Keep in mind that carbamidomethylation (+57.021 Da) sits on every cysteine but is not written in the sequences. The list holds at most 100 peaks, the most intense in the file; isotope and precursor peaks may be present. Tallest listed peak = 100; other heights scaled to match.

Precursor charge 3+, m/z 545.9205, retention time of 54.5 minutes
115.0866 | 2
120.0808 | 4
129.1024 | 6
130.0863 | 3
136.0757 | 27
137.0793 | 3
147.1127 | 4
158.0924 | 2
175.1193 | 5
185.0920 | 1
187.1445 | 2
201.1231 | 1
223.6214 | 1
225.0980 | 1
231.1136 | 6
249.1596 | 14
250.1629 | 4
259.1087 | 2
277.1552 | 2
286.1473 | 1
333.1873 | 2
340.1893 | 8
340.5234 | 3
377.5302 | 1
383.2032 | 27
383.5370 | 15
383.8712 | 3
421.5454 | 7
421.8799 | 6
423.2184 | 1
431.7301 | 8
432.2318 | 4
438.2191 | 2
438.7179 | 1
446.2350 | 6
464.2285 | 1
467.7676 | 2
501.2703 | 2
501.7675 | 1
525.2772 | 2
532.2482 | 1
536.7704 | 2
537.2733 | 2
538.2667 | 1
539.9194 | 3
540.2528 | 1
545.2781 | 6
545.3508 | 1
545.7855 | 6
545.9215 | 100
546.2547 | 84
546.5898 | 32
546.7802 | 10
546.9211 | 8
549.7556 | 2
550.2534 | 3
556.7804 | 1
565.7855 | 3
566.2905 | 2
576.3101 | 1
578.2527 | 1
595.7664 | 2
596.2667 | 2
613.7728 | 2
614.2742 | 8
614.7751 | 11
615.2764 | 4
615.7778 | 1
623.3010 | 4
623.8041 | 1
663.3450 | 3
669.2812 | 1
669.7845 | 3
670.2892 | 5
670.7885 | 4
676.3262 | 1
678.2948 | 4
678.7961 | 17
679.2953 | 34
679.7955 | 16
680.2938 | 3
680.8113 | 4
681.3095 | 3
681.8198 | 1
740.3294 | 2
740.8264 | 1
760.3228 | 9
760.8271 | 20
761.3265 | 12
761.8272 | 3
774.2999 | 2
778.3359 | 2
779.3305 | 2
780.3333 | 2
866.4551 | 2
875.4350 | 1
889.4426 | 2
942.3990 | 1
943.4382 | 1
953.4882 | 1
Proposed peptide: (pyro)-QFDDERPYRPSSR (highly likely, 95%)
Modified residues: cyclisation to pyroglutamate on the N-terminus
Chemical formula: C70H102N22O24
Precursor error: -2.5 ppm
Matched intensity: 66%
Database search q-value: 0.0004
From protein: dihydropyrimidinase (NEMVEDRAFT_v1g161336, A7RPQ7)
Residues: 542-554
Stretches of unproven order: Q1-F2, D4-R6, Y8-R9, P10-S12
Ion assignments:
175.1193 → y1
446.2350 → y4
223.6214 → y4++
383.2032 → y6++
431.7301 → y7++
421.5454 → y10+++
259.1087 → b2
774.2999 → b6
595.7664 → b9++
158.0924 → y1-NH3
423.2184 → y7-NH3++
501.2703 → y8-NH3++
565.7855 → y9-NH3++
623.3010 → y10-NH3++
680.8113 → y11-NH3++
678.7961 → b11-H2O++
679.2953 → b11-NH3++
231.1136 → a2
539.9194 → precursor-H2O+++
545.9215 → precursor+++
185.0920 → int. PS
120.0808 → immonium F
136.0757 → immonium Y
137.0793 → immonium Y isotope
421.8799 → y10+++ isotope
432.2318 → y7++ isotope
501.7675 → y8-NH3++ isotope
540.2528 → precursor-H2O+++ isotope
546.2547 → precursor+++ isotope
546.5898 → precursor+++ 2nd isotope
546.9211 → precursor+++ 3rd isotope
566.2905 → y9-NH3++ isotope
596.2667 → b9++ isotope
623.8041 → y10-NH3++ isotope
679.7955 → b11-NH3++ isotope
680.2938 → b11-NH3++ 2nd isotope
681.3095 → y11-NH3++ isotope

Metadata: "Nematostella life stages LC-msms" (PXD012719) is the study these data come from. Material from Nematostella vectensis was analysed. Proteins were subjected to digestion with trypsin. MS2 spectra: HCD, acquired on Q Exactive.